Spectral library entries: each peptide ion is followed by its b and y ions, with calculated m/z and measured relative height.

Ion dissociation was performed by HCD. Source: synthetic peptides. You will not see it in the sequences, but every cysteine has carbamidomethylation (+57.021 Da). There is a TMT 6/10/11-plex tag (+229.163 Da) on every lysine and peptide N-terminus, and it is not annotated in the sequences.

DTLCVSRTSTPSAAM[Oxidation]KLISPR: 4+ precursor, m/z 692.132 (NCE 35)
175.119 = 100 y1
272.172 = 38 y2
345.197 = 62 b1
359.204 = 25 y3
446.245 = 25 b2
471.819 = 25 y6(2+)
472.288 = 12 y4
531.284 = 38 b7(2+)
559.329 = 38 b3
585.372 = 25 y5
659.889 = 50 y10(2+)
708.416 = 25 y11(2+)
719.360 = 50 b4
767.890 = 25 b12(2+)
803.409 = 25 b13(2+)
818.428 = 12 b5
838.927 = 12 b14(2+)
905.460 = 12 b6

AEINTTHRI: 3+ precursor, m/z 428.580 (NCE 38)
213.135 = 8 y3(2+)
263.658 = 3 y4(2+)
288.203 = 9 y2
301.207 = 23 b1
314.182 = 1 y5(2+)
425.262 = 31 y3
430.250 = 100 b2
526.310 = 20 y4
543.334 = 25 b3
627.357 = 12 y5
657.377 = 14 b4
741.400 = 5 y6
758.425 = 1 b5

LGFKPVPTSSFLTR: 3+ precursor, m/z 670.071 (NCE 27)
175.119 = 14 y1
276.167 = 1 y2
343.254 = 11 b1
400.276 = 2 b2
452.805 = 56 b4(2+)
454.745 = 6 y8(2+)
501.331 = 3 b5(2+)
547.344 = 2 b3
550.865 = 100 b6(2+)
649.915 = 4 b8(2+)
693.431 = 3 b9(2+)
710.383 = 3 y6
731.435 = 3 y11(2+)
736.948 = 3 b10(2+)
804.969 = 2 y12(2+)
810.482 = 6 b11(2+)
833.480 = 10 y13(2+)
867.024 = 6 b12(2+)
908.484 = 21 y8
917.548 = 6 b13(2+)
1104.605 = 9 y10

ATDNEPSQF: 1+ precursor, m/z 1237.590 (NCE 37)
294.145 = 2 y2
301.207 = 28 b1
381.177 = 2 y3
402.255 = 16 b2
478.230 = 7 y4
517.282 = 100 b3
631.325 = 58 b4
760.367 = 56 b5
857.420 = 9 b6
944.452 = 8 b7
1072.511 = 5 b8

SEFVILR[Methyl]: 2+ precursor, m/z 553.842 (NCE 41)
189.135 = 100 y1
302.219 = 44 y2
317.202 = 6 b1
415.303 = 3 y3
446.245 = 19 b2
514.371 = 3 y4
593.313 = 48 b3
661.440 = 9 y5
692.382 = 60 b4
790.482 = 4 y6
805.466 = 23 b5
918.550 = 4 b6